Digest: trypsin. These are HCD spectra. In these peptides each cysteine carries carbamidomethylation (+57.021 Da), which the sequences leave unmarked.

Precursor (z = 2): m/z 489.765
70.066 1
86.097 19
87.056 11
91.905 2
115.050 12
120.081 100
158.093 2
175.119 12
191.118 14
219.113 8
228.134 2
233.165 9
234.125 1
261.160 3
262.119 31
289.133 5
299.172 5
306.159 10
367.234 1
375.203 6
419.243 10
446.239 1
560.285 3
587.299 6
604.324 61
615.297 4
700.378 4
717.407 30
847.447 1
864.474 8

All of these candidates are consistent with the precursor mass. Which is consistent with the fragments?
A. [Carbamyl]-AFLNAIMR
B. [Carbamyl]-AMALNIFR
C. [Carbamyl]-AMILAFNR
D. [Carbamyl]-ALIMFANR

The peptide is [Carbamyl]-AFLNAIMR (A).

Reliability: 99%
Peak labels: 86.097 immonium L/I, 87.056 a1, 115.050 b1, 120.081 immonium F, 158.093 y1-NH3, 175.119 y1, 228.134 int. LN, 233.165 int. FL-CO, 234.125 a2, 261.160 int. FL, 262.119 b2, 289.133 y2-NH3, 299.172 int. LNA, 306.159 y2, 375.203 b3, 419.243 y3, 446.239 int. FLNA, 560.285 b5, 587.299 y5-NH3, 604.324 y5, 700.378 y6-NH3, 717.407 y6, 847.447 y7-NH3, 864.474 y7